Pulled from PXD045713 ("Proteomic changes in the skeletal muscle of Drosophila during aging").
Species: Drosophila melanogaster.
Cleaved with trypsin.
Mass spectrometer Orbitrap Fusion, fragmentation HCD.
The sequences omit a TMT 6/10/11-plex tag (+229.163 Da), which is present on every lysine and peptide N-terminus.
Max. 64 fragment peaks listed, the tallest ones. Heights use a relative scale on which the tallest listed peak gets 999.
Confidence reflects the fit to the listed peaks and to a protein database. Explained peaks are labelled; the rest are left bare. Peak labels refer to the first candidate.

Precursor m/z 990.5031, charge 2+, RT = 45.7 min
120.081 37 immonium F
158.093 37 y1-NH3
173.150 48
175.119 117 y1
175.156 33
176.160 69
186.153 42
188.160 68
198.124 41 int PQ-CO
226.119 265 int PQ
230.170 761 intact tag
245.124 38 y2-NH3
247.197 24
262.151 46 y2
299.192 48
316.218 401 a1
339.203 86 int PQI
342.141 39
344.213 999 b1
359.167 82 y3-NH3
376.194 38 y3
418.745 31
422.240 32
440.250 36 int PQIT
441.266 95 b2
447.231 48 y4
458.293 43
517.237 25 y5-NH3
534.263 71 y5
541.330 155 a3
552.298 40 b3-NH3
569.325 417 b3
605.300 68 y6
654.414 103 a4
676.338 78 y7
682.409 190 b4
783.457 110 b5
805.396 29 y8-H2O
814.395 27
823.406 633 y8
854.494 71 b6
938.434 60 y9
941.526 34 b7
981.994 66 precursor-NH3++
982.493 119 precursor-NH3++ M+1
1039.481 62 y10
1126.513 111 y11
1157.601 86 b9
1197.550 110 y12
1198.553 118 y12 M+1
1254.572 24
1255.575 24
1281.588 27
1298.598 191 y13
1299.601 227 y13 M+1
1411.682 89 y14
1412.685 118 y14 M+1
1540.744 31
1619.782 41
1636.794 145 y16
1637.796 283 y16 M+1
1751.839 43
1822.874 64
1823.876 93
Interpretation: NPQITASTDFAASANSR, probability 99%
Chemical formula: C80[13C]4H135N24[15N]O30 | Explained intensity: 89% | Backbone bonds with an ion: 16 of 16 | From protein: L-lactate dehydrogenase (Ldh, Q95028) | Location: 74-90 | Taxon: Drosophila melanogaster | Stretches of unproven order: none